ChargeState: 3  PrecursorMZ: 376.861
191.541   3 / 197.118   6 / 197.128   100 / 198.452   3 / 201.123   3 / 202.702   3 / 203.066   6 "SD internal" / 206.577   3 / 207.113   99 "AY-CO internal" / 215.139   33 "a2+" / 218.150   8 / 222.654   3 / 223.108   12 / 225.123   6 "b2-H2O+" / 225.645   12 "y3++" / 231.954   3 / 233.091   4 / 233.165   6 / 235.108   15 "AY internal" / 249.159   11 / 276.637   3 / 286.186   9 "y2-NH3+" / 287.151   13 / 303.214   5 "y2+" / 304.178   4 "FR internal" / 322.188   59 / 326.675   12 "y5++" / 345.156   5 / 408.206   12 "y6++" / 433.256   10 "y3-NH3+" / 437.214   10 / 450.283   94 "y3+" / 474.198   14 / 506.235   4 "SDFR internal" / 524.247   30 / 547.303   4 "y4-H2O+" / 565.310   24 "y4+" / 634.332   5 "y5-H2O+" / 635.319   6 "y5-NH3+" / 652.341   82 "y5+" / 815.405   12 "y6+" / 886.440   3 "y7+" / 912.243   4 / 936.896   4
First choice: EIAYSDFRK (prob. 99%)
Modifications: none
Bond coverage: 6 of 8
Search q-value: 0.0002
Order not fixed by the main ion series: E1-I2, R8-K9

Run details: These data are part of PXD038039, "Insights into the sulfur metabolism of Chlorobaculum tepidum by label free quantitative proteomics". Species sampled: Chlorobaculum tepidum TLS. Sample details: material: extracellular sulfur globules; time: 40 hours post incubation. Digestion protease: trypsin. Method used for fragmentation: HCD.